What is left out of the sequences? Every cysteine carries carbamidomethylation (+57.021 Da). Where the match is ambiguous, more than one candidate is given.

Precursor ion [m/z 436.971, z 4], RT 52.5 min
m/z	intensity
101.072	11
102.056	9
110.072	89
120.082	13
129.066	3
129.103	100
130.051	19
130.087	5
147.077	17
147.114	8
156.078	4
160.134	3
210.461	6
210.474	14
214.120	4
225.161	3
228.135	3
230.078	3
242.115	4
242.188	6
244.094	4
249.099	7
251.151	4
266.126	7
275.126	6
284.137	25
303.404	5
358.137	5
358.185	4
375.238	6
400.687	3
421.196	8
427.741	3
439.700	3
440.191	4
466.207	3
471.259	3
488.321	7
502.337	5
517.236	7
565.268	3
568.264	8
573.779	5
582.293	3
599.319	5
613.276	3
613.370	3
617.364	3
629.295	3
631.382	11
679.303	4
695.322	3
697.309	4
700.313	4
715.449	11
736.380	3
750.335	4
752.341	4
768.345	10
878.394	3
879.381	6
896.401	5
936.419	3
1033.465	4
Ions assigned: {"y1": 147.077, "y2": 284.137, "y3": 421.196, "y4": 568.264, "y5": 697.309, "y6": 768.345, "y7": 896.401, "y8": 1033.465, "y8++": 517.236, "y9++": 573.779, "y11++": 695.322, "y12++": 752.341, "b2": 242.188, "b4": 471.259, "b5": 599.319, "y1-H2O": 129.066, "y1-NH3": 130.051, "y2-H2O": 266.126, "y5-H2O": 679.303, "y6-H2O": 750.335, "y7-H2O": 878.394, "y7-NH3": 879.381, "y7-H2O++": 439.700, "y7-NH3++": 440.191, "y9-NH3++": 565.268, "y10-NH3++": 629.295, "b2-NH3": 225.161, "b5-NH3": 582.293, "internal ND": 230.078, "internal DQ": 244.094, "internal IH": 251.151, "internal HH": 275.126, "internal NDQ": 358.137, "internal HQAE": 466.207, "imm. Q": 101.072, "imm. E": 102.056, "imm. H": 110.072, "imm. F": 120.082}
Top hit: LKNDQIHQAEFHHQ, 0.99
Modified residues: none
Intensity explained: 58%
Neutral mass: 1743.855 Da
Peptide ends: one end was not made by the enzyme

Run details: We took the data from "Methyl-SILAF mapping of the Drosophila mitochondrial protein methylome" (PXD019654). The sample derives from Drosophila melanogaster. Proteins were subjected to digestion with trypsin. The method of fragmentation was HCD.